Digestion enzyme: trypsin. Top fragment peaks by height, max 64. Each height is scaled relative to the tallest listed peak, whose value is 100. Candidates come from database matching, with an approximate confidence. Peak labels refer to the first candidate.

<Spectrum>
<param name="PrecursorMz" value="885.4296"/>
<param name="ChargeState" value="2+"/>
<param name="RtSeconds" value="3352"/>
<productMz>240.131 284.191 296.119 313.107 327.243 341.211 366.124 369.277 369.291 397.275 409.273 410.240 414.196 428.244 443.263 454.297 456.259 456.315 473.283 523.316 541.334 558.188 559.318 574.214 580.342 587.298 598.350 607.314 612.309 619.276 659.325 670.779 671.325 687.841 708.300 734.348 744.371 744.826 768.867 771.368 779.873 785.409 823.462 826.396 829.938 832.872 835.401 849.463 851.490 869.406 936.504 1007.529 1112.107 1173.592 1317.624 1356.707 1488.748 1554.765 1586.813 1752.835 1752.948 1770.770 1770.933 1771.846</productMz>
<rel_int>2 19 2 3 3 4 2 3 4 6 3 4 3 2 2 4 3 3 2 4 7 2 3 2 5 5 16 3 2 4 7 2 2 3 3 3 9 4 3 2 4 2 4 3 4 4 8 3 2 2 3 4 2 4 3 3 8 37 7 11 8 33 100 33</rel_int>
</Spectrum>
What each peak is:
1554.765  y14
1007.529  y9
414.196  b4
936.504  y8
849.463  y7
768.867  y14-H2O++
Rank 1: [Carbamidomethyl]-ASPTSDFASPTYDLIK
Estimated probability: 40%
Lower-ranked matches: anything else [60%]